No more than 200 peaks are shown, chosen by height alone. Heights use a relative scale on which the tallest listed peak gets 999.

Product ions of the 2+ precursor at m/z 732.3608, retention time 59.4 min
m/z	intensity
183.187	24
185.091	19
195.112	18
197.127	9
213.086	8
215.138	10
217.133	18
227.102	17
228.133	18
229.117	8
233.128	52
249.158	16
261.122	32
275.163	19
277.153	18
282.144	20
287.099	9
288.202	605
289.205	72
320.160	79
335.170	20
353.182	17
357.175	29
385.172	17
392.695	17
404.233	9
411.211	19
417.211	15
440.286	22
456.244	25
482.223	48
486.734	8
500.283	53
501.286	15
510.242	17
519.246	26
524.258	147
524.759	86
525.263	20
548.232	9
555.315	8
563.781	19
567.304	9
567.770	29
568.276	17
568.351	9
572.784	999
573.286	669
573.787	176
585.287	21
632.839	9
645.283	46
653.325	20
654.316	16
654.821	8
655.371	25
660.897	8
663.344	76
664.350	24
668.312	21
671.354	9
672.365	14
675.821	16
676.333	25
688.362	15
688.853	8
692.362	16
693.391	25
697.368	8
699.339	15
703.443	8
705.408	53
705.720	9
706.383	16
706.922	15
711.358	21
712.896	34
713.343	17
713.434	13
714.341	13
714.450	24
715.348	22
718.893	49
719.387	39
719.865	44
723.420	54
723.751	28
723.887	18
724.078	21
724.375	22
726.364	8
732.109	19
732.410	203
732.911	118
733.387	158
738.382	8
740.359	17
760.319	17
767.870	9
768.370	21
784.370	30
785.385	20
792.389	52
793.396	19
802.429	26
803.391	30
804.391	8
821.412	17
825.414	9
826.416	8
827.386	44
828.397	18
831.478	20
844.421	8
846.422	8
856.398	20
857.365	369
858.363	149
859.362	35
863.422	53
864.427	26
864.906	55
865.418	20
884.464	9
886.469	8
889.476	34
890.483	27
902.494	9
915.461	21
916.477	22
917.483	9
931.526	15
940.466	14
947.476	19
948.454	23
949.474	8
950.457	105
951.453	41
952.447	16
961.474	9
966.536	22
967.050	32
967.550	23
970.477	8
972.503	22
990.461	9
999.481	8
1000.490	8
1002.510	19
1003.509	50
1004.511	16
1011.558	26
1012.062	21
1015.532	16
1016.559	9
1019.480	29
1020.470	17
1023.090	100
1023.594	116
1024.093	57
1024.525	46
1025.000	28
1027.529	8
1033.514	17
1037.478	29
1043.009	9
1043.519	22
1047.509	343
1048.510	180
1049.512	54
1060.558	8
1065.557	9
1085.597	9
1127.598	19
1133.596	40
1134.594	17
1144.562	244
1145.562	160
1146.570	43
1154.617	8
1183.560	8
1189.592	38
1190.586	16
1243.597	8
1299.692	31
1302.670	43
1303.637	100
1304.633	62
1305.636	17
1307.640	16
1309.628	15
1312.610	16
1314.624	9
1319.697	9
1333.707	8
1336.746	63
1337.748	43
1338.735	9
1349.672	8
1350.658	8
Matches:
#1 [+43.0058]-LYPPSAEYPDLR | 99%
Calculated monoisotopic mass: 1462.7092 Da
Precursor error: -1.5 ppm
Share of listed intensity explained: 52%
Backbone bonds with an ion: 9 of 11
Protein: Creatine kinase U-type, mitochondrial (CKMT1A, P12532)
Organism: Homo sapiens
Precursor neutral mass: 1462.707 Da
Residues whose order the peaks leave open: P9-D10, L11-R12
Labelled peaks:
185.091 → int PS
195.112 → int PP
213.086 → int PD
229.117 → int DL
233.128 → int YP-CO
261.122 → int YP
282.144 → int PPS
288.202 → y2
289.205 → y2 isotope
320.160 → b2
353.182 → int PPSA
385.172 → int PSAE
417.211 → b3
482.223 → int PPSAE
500.283 → y4
501.286 → y4 isotope
524.258 → y9++
524.759 → y9++ isotope
525.263 → y9++ 2nd isotope
548.232 → int PSAEY
563.781 → y10-H2O++
572.784 → y10++
573.286 → y10++ isotope
573.787 → y10++ 2nd isotope
645.283 → int PPSAEY
654.316 → y11++
654.821 → y11++ isotope
663.344 → y5
664.350 → y5 isotope
792.389 → y6
793.396 → y6 isotope
863.422 → y7
864.427 → y7 isotope
950.457 → y8
951.453 → y8 isotope
1047.509 → y9
1048.510 → y9 isotope
1049.512 → y9 2nd isotope
1144.562 → y10
1145.562 → y10 isotope
1146.570 → y10 2nd isotope

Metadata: This sample is of Homo sapiens origin. Sample details: strain: BT-474; material: cultured breast cancer cells; extract: full proteome, hydrophilic strong anion exchange fractionation; fraction: 17. The proteins were cleaved with trypsin. The spectra were recorded with HCD fragmentation.